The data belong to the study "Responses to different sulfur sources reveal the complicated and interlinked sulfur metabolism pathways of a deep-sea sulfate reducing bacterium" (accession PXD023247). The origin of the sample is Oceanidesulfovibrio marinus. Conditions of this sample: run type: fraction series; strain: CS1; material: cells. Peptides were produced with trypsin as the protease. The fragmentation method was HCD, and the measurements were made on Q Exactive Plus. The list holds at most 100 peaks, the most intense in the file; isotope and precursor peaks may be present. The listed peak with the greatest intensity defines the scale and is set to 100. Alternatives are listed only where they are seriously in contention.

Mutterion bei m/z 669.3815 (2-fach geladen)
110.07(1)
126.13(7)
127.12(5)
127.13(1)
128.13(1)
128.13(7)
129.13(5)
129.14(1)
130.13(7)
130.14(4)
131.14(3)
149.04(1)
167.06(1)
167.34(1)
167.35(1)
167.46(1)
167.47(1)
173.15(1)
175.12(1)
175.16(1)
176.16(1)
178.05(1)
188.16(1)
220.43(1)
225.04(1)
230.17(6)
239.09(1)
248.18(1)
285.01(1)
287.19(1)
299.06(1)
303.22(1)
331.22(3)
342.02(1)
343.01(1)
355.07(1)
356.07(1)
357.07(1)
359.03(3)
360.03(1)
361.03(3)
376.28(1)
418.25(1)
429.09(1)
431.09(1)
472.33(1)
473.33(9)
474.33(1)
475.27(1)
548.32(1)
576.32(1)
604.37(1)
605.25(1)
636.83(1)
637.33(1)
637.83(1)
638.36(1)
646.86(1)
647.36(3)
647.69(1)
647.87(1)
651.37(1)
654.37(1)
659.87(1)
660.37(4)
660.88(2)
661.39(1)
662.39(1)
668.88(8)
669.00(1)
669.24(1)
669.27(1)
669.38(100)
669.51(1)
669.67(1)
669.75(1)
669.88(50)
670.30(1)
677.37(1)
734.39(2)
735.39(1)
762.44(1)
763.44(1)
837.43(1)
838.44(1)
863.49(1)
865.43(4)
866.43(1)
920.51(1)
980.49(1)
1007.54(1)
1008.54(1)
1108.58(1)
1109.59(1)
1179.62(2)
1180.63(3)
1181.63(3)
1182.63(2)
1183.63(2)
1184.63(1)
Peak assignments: reporter 126.13, reporter 127.12, reporter 127.13, reporter 128.13, reporter 128.13, reporter 129.13, reporter 129.14, reporter 130.13, reporter 130.14, reporter 131.14, whole tag 230.17, a1 303.22, b1 331.22, y1 376.28, b2 418.25, y2 473.33, y2 isotope 474.33, b3 475.27, a4 548.32, b4 576.32, y3 604.37, precursor-H2O 2+ 660.37, precursor-H2O 2+ isotope 660.88, y4 661.39, y4 isotope 662.39, precursor 2+ 669.38, b5 677.37, b6 734.39, b6 isotope 735.39, y5 762.44, y5 isotope 763.44, a7 837.43, a7 isotope 838.44, y6 863.49, b7 865.43, b7 isotope 866.43, y7 920.51, y8 1007.54, y8 isotope 1008.54
Rank 1: (tmt)-TSGTTGMPK(tmt) (99%)
PTMs: a TMT 6/10/11-plex tag on the N-terminus and a TMT 6/10/11-plex tag on K9 | Chemical formula: C51[13C]8H102N12[15N]2O18S | Calculated mass: 1336.7426 Da | Precursor error: +4.3 ppm | Intensity explained: 64% | Backbone bonds with an ion: 8 of 8 | Cleavage: one end was not made by the enzyme